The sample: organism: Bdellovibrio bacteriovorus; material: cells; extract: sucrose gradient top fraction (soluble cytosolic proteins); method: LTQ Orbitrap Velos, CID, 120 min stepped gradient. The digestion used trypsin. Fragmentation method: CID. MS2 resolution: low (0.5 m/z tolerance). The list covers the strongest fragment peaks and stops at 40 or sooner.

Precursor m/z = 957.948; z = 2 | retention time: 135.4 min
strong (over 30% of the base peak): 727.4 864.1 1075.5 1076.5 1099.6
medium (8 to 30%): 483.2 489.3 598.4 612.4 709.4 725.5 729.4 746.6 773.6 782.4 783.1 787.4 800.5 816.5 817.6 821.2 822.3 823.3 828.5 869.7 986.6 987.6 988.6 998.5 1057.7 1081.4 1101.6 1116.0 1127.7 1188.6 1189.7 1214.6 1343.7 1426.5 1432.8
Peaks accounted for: 489.3 [y4], 816.5 [y7], 988.6 [y9], 1075.5 [y10], 1188.6 [y11], 1432.8 [y13], 483.2 [b4], 598.4 [b5], 727.4 [b6], 998.5 [b9], 1099.6 [b10], 1214.6 [b11], 782.4 [b14²⁺], 864.1 [b15²⁺], 709.4 [b6-H2O], 822.3 [b7-H2O], 1081.4 [b10-H2O], 817.6 [y7+i], 823.3 [b7-H2O+i], 1076.5 [y10+i], 1189.7 [y11+i]
First choice: DFGYDEISATDVLHYVA [near certain]
Modifications: none
Calculated monoisotopic mass: 1913.8683 Da
Share of listed intensity explained: 65%
Cleavages seen: 11 of 16
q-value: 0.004
Precursor neutral mass: 1913.881 Da
Cleavage: one end was not made by the enzyme